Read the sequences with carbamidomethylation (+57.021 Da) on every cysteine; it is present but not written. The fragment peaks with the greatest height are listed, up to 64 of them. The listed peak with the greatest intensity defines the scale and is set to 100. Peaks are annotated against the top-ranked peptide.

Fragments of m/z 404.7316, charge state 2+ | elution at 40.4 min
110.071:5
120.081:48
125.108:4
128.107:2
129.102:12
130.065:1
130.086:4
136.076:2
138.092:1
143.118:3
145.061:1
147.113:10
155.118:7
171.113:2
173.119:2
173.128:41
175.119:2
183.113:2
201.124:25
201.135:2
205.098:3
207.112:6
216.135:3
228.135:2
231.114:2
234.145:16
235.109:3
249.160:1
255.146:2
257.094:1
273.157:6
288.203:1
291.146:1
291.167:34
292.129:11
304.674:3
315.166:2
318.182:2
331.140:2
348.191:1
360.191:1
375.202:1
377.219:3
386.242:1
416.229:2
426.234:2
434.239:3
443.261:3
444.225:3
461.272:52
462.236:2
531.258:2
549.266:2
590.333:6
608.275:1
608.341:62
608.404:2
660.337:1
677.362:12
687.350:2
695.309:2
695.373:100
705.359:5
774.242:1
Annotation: 120.081 [imm F]; 129.102 [y1-H2O]; 130.086 [y1-NH3]; 143.118 [internal GL-CO]; 145.061 [internal GS]; 147.113 [y1]; 171.113 [internal GL]; 173.128 [a2]; 183.113 [b2-H2O]; 201.124 [b2]; 205.098 [internal FG]; 207.112 [internal SF-CO]; 216.135 [y2-H2O]; 228.135 [internal GLG]; 234.145 [y2]; 235.109 [internal SF]; 273.157 [y3-H2O]; 291.167 [y3]; 292.129 [internal SFG]; 304.674 [y6++]; 315.166 [internal GLGS]; 318.182 [internal FGL]; 348.191 [b3]; 375.202 [internal FGLG]; 386.242 [y4-H2O]; 443.261 [y5-H2O]; 461.272 [y5]; 590.333 [y6-H2O]; 608.341 [y6]; 677.362 [y7-H2O]; 695.373 [y7]
Sequence: LSFGLGSK, 99%
Modified residues: none
Molecular formula: C37H61N9O11
Matched intensity: 87%
Bond coverage: 6 of 7
Order not shown by the fragments: G4-L5

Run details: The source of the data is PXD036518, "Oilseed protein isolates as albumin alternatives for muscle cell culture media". Conditions of this sample: organism: Brassica napus; material: rapeseed protein isolate; extract: alkaline extraction, acid precipitation, soluble at pH 7.2, ultrafiltration 3 kDa. Proteolysis: trypsin. The instrument in this experiment was Orbitrap Exploris 480; ions were fragmented by HCD.